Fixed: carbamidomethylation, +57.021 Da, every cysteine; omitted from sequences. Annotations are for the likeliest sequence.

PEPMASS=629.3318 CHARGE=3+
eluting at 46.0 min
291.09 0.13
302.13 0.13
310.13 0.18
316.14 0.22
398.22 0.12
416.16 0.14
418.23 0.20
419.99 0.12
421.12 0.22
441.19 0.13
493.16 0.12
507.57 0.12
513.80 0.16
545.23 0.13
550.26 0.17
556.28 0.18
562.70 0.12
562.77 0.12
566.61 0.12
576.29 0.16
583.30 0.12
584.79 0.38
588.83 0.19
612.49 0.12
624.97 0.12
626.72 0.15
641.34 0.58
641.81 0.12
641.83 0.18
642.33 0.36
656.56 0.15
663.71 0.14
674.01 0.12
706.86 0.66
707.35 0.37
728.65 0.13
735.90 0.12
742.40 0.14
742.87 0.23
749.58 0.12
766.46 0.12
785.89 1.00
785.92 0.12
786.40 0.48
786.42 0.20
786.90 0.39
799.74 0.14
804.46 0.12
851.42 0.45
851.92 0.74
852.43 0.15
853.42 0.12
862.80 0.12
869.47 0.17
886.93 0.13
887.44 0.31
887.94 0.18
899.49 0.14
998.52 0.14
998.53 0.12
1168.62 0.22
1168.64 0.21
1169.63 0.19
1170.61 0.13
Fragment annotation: [(418.23, "y4"), (642.33, "y6"), (869.47, "y8"), (998.52, "y9"), (556.28, "y10++"), (1168.62, "y11"), (584.79, "y11++"), (641.34, "y12++"), (706.86, "y13++"), (742.87, "y14++"), (785.89, "y15++"), (851.92, "y16++"), (887.44, "y17++"), (316.14, "b3")]
Possible identities:
1. LAMSAMLGLEVQSHITGK, 0.99
Mods: none
Theoretical neutral mass: 1884.9801 Da
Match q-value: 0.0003
Order taken from the database: V11-Q12, S13-H14, I15-K18

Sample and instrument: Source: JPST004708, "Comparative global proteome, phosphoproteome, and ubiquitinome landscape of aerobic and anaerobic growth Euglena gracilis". Sample origin: Euglena gracilis. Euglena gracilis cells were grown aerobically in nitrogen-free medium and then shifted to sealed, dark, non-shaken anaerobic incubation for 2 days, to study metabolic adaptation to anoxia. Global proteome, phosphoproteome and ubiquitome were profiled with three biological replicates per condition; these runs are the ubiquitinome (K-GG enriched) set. Recorded for this sample: strain: NIES-48; material: cells; treatment: anaerobic (sealed, dark, no shaking, 2 days); medium: nitrogen-free modified Cramer-Myers medium pH 3.5; extract: K-epsilon-GG ubiquitin remnant peptide enrichment; method: timsTOF HT, 60 min gradient, DDA. The digestion used trypsin. Fragment tolerance: 0.5 m/z.